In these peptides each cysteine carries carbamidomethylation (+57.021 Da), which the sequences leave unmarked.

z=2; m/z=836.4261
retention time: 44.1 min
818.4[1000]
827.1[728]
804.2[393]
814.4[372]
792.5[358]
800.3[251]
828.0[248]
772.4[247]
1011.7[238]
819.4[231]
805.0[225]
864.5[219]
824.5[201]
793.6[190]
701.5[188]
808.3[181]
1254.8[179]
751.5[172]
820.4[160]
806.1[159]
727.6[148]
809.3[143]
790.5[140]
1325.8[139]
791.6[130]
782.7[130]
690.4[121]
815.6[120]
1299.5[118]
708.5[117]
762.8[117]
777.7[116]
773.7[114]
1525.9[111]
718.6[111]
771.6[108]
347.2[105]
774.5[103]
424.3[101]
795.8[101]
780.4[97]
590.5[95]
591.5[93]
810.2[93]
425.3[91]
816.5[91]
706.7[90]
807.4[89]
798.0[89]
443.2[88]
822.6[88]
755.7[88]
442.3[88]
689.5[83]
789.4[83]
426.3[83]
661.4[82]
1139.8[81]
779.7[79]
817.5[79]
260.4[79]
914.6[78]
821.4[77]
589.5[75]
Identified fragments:
260.4 → y2 +LK
701.5 → y6
864.5 → y7 +Y
1011.7 → y8 +F
1139.8 → y9 +Q
1254.8 → y10 +D
1325.8 → y11 +A
727.6 → y12 2+ +Q
347.2 → b3 +M(+15.99)AQ
661.4 → b6 +ADQ
808.3 → b7 +F
1299.5 → b11
1525.9 → b13 +LL
780.4 → a7
827.1 → p-H2O 2+
Candidate: M(+15.99)AQADQFYSQILLK
Assignment confidence: 99%
Monoisotopic mass: 1670.8338 Da | Backbone bonds with an ion: 10 of 13

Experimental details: The sample: run type: standard; material: synthetic tryptic peptide pool. For these measurements the instrument was Orbitrap Fusion ETD and fragmentation was done by CID. Fragment masses are of low resolution, good to about 0.5 m/z. Origin: chemical peptide synthesis.